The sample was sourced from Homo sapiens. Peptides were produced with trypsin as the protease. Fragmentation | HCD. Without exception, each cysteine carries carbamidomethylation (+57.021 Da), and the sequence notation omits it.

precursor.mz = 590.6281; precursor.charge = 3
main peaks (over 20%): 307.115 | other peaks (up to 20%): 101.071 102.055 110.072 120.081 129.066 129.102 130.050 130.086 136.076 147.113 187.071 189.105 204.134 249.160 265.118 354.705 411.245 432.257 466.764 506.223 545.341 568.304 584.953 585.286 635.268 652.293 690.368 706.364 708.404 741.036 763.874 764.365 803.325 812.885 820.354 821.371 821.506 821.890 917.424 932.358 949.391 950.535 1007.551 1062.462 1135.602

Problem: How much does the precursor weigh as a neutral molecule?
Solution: The expression (m/z − 1.00728) × 3 evaluates to 1768.862 Da.

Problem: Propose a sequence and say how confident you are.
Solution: KN[+0.9840]DFEQGELYLREK 0.99

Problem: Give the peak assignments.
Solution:
101.071  immonium Q
102.055  immonium E
120.081  immonium F
129.102  y1-H2O
130.086  y1-NH3
136.076  immonium Y
147.113  y1
354.705  y5^2
411.245  y6^2
432.257  y3
466.764  y7-H2O^2
506.223  b4
545.341  y4
568.304  y9^2
584.953  p-NH3^3
585.286  p-NH3^3 iso1
635.268  b5
706.364  y11^2
708.404  y5
763.874  y12^2
803.325  b7-NH3
812.885  y13-NH3^2
820.354  b7
932.358  b8-NH3
949.391  b8
950.535  y7
1007.551  y8
1062.462  b9
1135.602  y9

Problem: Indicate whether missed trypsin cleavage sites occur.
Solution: 2 in total, after K1 and R12.

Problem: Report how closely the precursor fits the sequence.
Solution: We calculate m/z 590.6283, so the error is -0.4 ppm.